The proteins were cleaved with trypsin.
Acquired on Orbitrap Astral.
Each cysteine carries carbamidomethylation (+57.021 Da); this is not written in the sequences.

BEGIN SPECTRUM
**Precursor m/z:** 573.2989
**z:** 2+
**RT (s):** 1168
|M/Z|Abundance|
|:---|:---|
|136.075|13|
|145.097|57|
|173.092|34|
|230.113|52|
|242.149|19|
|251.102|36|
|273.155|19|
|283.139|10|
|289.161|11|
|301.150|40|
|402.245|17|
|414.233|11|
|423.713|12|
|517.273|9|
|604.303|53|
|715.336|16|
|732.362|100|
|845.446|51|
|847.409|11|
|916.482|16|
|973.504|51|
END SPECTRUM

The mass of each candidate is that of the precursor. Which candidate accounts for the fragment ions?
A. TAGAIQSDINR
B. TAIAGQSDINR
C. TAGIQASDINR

Answer: A

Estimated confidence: 99%
Assignments: 145.097 = a2, 173.092 = b2, 230.113 = b3, 242.149 = internal-IQ, 273.155 = a4, 283.139 = b4-H2O, 289.161 = y2, 301.150 = b4, 402.245 = y3, 414.233 = b5, 517.273 = y4, 604.303 = y5, 715.336 = y6-NH3, 732.362 = y6, 845.446 = y7, 916.482 = y8, 973.504 = y9